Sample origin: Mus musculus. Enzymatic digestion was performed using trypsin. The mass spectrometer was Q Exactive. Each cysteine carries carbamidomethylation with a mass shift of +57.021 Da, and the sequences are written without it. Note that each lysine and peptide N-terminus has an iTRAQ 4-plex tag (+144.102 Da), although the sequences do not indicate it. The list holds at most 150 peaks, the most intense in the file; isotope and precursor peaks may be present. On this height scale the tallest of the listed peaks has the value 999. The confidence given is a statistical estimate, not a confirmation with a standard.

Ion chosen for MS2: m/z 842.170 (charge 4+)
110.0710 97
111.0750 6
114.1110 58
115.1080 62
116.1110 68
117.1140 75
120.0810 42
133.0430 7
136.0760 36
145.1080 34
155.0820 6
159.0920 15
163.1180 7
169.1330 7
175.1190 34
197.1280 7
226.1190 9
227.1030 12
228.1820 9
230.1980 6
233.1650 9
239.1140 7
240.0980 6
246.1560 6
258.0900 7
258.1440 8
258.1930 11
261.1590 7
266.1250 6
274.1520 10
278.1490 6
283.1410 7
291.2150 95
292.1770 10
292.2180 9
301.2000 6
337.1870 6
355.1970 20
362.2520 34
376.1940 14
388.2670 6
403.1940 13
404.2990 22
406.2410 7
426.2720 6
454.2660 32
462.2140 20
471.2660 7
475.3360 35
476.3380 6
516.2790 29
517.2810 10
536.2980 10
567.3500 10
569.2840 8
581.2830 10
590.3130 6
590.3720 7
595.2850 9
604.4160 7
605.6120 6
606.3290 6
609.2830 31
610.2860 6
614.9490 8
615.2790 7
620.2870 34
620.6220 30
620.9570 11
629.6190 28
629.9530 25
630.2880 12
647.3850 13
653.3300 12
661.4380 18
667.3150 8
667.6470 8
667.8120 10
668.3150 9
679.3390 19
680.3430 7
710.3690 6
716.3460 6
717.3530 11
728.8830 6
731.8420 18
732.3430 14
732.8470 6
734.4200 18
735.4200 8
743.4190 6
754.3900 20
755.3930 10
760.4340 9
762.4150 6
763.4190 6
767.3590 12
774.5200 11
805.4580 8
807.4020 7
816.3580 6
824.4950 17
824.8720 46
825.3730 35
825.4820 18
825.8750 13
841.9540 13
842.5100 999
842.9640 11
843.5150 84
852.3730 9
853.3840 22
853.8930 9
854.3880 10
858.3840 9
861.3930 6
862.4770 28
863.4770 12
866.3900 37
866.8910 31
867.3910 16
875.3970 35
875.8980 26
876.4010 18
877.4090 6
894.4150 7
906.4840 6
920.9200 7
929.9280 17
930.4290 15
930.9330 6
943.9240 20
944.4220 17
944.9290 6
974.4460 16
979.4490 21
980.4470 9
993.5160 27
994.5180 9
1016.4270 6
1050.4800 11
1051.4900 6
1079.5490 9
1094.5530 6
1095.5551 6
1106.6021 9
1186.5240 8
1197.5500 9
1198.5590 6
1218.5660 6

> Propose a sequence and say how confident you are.
EELYQGDAFHQADTHIFIIMGASGDLAK
Certainty: almost certain

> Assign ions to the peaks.
291.22 y1 | 362.25 y2 | 475.34 y3 | 647.39 y5 | 734.42 y6 | 805.46 y7 | 862.48 y8 | 993.52 y9 | 1106.60 y10 | 274.15 b1 | 403.19 b2 | 516.28 b3 | 679.34 b4 | 807.40 b5 | 979.45 b7 | 1050.48 b8 | 1197.55 b9 | 667.81 b10^2+ | 731.84 b11^2+ | 767.36 b12^2+ | 824.87 b13^2+ | 875.40 b14^2+ | 943.92 b15^2+ | 629.62 b15^3+ | 667.32 b16^3+ | 816.36 b13-17^2+ | 866.39 b14-18^2+ | 246.16 a1 | 233.17 int. IF-28 | 239.11 int. TH | 261.16 int. IF | 266.13 int. HQ | 110.07 H immonium | 120.08 F immonium | 136.08 Y immonium | 145.11 tag ion | 114.11 reporter ion | 115.11 reporter ion | 116.11 reporter ion | 117.11 reporter ion | 111.08 H immonium isotope | 292.22 y1 isotope | 476.34 y3 isotope | 517.28 b3 isotope | 629.95 b15^3+ isotope | 630.29 b15^3+ 2nd isotope | 667.65 b16^3+ isotope | 668.32 b10^2+ isotope | 680.34 b4 isotope | 732.34 b11^2+ isotope | 732.85 b11^2+ 2nd isotope | 735.42 y6 isotope | 825.37 b13^2+ isotope | 825.88 b13^2+ 2nd isotope | 863.48 y8 isotope | 866.89 b14-18^2+ isotope | 867.39 b14-18^2+ 2nd isotope | 875.90 b14^2+ isotope | 876.40 b14^2+ 2nd isotope | 944.42 b15^2+ isotope | 944.93 b15^2+ 2nd isotope | 980.45 b7 isotope | 994.52 y9 isotope | 1051.49 b8 isotope | 1198.56 b9 isotope